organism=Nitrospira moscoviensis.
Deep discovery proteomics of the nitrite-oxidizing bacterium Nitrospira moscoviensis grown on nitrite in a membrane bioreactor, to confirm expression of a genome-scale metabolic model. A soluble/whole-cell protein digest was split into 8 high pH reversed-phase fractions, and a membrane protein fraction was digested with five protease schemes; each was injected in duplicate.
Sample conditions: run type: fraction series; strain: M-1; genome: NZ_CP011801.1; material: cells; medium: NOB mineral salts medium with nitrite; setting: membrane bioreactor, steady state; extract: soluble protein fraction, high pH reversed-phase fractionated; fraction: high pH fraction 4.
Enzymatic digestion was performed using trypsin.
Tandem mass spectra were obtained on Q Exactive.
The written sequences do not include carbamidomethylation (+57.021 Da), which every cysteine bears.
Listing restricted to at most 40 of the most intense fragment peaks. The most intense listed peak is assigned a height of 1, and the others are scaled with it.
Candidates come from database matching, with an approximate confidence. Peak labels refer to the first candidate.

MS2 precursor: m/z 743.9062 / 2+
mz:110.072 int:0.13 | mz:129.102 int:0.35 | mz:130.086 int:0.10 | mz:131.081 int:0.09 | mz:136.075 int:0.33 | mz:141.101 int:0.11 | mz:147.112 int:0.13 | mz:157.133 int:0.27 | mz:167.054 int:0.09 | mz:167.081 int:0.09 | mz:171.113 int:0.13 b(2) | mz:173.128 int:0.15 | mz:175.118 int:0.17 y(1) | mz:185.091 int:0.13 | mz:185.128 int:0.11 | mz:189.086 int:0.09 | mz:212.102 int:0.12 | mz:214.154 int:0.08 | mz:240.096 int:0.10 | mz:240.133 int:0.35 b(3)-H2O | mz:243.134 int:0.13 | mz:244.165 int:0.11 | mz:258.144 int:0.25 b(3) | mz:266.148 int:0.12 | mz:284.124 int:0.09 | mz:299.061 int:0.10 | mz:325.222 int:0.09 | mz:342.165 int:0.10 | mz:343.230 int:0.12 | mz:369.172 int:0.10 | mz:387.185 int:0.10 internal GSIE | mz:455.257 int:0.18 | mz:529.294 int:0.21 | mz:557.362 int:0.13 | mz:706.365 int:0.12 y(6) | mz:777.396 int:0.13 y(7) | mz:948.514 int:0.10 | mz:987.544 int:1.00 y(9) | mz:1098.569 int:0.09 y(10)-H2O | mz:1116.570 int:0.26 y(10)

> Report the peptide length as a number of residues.
14 amino acid residues.

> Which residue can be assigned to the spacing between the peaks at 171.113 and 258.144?
Observed 87.031, residue mass 87.032, matched to serine (S).

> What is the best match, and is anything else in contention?
1. IGSIEPLATETVTR: confident

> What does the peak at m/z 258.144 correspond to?
That's b(3) at m/z 258.144, in other words the first 3 residues (IGS), charge 1+.